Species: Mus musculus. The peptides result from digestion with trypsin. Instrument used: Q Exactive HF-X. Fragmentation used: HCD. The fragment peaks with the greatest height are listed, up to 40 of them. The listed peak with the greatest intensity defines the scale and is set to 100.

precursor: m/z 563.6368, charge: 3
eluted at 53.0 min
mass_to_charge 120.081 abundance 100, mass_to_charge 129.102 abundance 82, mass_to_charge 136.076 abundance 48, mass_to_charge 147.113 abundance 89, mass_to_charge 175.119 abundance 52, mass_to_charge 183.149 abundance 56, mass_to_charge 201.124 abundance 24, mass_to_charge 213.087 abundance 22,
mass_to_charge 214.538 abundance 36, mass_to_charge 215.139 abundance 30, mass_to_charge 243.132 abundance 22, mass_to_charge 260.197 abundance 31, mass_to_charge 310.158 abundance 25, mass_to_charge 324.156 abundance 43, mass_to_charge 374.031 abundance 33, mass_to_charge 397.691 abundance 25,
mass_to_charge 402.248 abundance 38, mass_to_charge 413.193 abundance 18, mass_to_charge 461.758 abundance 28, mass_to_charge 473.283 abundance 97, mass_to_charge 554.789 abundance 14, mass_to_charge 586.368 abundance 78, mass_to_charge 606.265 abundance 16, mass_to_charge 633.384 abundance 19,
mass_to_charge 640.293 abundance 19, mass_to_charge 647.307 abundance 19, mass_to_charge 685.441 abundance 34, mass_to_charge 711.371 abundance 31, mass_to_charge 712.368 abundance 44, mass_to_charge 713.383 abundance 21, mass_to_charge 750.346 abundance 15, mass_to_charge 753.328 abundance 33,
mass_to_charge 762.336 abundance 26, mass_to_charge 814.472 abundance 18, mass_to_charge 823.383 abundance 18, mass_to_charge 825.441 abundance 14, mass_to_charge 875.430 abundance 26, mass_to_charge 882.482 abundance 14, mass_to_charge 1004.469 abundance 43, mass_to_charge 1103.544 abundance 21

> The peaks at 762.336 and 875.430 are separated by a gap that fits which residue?
With a residue mass of 113.084, leucine or isoleucine (L/I) matches the gap of 113.094.

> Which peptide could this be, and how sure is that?
KYNPDSGLEVLAVQR [almost certain, 99%]

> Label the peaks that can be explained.
Y immonium = 136.076 | y1 = 175.119 | b4-H2O 2+ = 243.132 | y3 = 402.248 | y4 = 473.283 | y5 = 586.368 | y6 = 685.441 | b7 = 762.336 | y7 = 814.472 | b8 = 875.430 | b9 = 1004.469 | b10 = 1103.544

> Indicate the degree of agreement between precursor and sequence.
The calculated m/z comes out at 563.6371, for an error of -0.5 ppm.

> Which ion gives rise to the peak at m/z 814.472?
Ion y7 is the peak at m/z 814.472: the last 7 residues (EVLAVQR), charge 1+.

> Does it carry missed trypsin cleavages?
Number missed: 1, directly after K1.